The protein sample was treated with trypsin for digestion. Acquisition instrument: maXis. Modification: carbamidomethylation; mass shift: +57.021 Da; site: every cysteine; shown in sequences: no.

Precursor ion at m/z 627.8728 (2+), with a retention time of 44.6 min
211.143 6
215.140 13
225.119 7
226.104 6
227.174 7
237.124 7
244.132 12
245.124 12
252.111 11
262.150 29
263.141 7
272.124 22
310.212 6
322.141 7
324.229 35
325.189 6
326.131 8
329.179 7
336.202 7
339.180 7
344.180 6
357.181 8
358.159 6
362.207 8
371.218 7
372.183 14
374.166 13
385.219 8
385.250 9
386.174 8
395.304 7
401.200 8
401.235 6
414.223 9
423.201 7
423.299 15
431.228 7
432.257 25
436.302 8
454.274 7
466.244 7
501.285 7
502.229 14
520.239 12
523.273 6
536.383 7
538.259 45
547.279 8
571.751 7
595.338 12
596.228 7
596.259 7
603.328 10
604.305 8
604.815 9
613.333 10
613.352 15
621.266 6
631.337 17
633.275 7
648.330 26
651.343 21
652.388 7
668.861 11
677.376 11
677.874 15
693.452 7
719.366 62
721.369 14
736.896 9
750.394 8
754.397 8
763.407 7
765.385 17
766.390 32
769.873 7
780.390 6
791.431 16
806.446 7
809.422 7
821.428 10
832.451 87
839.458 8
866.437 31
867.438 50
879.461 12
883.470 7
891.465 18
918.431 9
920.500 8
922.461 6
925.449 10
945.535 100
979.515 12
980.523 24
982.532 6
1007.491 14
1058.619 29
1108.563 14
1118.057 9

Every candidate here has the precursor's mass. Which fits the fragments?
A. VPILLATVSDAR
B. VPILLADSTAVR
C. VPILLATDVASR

VPILLATDVASR, labeled C. Totals of matched b and y ions: 9 for A, 8 for B and 11 for C.

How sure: very high
Peak identities: {"y2 +SR": 262.150, "y4 +VA": 432.257, "y5 +D": 547.279, "y6 +T": 648.330, "y7 +A": 719.366, "y8 +L": 832.451, "y9 +L": 945.535, "y10 +I": 1058.619, "b3 +VPI": 310.212, "b4 +L": 423.299, "b5 +L": 536.383, "y2-NH3": 245.124, "a4": 395.304, "int(PIL)": 324.229, "int(LATD)": 401.200}